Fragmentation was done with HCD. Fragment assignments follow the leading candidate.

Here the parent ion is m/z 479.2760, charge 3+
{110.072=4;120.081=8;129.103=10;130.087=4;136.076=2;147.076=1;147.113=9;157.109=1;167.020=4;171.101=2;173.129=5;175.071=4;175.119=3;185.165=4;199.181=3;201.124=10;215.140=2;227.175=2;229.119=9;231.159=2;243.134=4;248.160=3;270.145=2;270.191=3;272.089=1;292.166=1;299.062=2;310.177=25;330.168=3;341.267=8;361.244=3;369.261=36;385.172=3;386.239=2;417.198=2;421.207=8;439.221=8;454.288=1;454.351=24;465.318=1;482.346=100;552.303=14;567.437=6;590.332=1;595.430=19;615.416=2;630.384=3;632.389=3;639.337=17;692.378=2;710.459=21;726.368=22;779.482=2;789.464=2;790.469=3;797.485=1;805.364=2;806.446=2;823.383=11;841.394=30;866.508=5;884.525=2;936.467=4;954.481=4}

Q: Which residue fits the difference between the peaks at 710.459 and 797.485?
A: The gap amounts to 87.026; the matching residue is serine (S) at residue mass 87.032.

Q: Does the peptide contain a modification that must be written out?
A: No.

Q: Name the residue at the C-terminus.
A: K, that is, lysine.

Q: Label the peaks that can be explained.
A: y1 +K at 147.113; y2 +Y at 310.177; y3 +E at 439.221; y4 +L at 552.303; y5 +S at 639.337; y6 +S at 726.368; y7 +D at 841.394; y8 +L at 954.481; b2 +RI at 270.191; b3 +V at 369.261; b4 +L at 482.346; b5 +L at 595.430; b6 +D at 710.459; b7 +S at 797.485; b8 +S at 884.525; y1-H2O at 129.103; y1-NH3 at 130.087; y2-H2O at 292.166; y2-NH3++ at 147.076; y3-H2O at 421.207; y7-H2O at 823.383; y8-H2O at 936.467; b4-NH3 at 465.318; b7-H2O at 779.482; b8-H2O at 866.508; a3 at 341.267; a4 at 454.351; a5 at 567.437; SL-CO internal at 173.129; SS internal at 175.071; LL-CO internal at 199.181; SL internal at 201.124; LE-CO internal at 215.140; LL internal at 227.175; LD internal at 229.119; LE internal at 243.134; SLE internal at 330.168; SSLE internal at 417.198; Y immonium at 136.076

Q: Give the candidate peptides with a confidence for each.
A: RIVLLDSSLEYK
P(correct): 0.99

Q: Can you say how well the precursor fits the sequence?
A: Expected m/z 479.2767; deviation -1.4 ppm.

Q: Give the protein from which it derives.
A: T-complex protein 1 subunit gamma (CCT3, P49368), residues 237 to 248.

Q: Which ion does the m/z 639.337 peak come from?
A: m/z 639.337 represents y5, namely the last 5 residues (SLEYK), charge 1+.

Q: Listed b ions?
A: b2, b3, b4, b5, b6, b7 and b8.